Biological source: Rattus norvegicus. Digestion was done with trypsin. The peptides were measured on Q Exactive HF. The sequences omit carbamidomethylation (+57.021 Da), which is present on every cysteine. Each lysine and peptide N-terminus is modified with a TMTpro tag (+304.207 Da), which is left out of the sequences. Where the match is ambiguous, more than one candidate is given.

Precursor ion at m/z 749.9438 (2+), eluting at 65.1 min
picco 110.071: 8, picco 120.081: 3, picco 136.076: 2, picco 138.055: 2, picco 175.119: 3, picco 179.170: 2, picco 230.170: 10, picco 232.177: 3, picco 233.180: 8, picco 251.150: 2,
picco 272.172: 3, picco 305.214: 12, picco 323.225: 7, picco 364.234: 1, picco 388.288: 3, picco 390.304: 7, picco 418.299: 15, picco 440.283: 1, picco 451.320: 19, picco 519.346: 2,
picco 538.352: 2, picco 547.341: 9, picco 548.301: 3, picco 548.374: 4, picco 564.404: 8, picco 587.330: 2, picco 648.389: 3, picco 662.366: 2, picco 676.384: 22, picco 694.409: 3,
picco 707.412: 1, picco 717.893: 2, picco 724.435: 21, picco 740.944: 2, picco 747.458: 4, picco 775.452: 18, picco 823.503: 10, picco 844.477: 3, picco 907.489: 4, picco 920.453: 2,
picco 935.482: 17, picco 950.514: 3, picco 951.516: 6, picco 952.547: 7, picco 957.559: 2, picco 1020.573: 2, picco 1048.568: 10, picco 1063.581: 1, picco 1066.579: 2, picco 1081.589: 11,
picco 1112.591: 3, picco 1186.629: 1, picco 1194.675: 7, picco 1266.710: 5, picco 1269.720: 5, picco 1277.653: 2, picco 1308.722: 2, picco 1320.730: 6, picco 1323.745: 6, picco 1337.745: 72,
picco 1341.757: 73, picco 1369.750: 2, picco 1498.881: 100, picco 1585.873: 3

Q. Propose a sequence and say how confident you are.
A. LEEVCLK (confidence 0.99)

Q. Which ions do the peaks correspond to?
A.
305.21	tag ion
390.30	a1
418.30	b1
451.32	y1
519.35	a2
547.34	b2
564.40	y2
648.39	a3
676.38	b3
707.41	y3-NH3
724.44	y3
740.94	parent-H2O 2+
747.46	a4
775.45	b4
823.50	y4
907.49	a5
935.48	b5
952.55	y5
1020.57	a6
1048.57	b6
1063.58	y6-H2O
1081.59	y6
1498.88	parent

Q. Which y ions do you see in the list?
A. y1, y2, y3, y4, y5 and y6.

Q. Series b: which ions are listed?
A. b1, b2, b3, b4, b5 and b6.

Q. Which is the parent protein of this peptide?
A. Calmodulin regulated spectrin-associated protein family, member 3 (Camsap3, A0A8I6AHT4), residues 279 to 285.

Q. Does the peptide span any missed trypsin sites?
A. Zero missed sites.